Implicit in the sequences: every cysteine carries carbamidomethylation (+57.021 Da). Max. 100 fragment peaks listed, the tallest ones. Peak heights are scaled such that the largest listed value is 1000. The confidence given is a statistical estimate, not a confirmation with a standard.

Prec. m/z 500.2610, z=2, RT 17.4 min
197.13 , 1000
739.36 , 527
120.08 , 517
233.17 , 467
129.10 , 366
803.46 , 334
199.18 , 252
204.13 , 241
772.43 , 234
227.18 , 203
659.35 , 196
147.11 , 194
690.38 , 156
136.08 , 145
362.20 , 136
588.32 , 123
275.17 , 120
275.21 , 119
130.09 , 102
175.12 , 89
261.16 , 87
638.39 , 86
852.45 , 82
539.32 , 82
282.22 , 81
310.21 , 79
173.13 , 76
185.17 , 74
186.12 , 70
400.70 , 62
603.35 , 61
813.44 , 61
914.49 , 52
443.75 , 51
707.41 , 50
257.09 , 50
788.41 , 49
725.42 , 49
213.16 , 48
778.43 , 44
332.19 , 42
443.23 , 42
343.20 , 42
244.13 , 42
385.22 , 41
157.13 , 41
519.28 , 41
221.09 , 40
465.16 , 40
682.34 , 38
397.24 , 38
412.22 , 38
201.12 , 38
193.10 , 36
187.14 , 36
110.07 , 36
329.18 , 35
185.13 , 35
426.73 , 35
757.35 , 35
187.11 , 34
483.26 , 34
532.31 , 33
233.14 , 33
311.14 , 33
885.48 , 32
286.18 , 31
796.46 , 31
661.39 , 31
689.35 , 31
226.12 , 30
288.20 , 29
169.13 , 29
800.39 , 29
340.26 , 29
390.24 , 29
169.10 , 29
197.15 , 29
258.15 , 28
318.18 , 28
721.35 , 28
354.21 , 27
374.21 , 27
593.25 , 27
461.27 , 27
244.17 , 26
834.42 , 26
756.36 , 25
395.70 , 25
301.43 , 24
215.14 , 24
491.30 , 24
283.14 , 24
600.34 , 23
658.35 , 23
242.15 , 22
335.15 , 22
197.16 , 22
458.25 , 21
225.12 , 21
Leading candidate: FLGYEDKK
Confidence: 0.99
Runners-up: -
PTMs: none
Cleavages seen: 7 of 7
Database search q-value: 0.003
Protein match: Lactoylglutathione lyase (glo1, Q6P696)
Species: Danio rerio
Precursor neutral mass: 998.507 Da
Peptide ends: one end was not made by the enzyme
Interpreted peaks: 120.08 imm. F, 129.10 y1-H2O, 130.09 y1-NH3, 136.08 imm. Y, 147.11 y1, 233.17 a2, 261.16 b2, 275.21 y2, 318.18 b3, 390.24 y3, 426.73 y7^2+, 465.16 internal GYED, 519.28 y4, 682.34 y5, 721.35 y6-H2O, 739.36 y6, 852.45 y7

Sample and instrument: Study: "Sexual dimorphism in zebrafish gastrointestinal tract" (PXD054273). Biological source: Danio rerio. Protease for the digest: trypsin. Peptides were fragmented with HCD and the spectra were recorded on Q Exactive HF.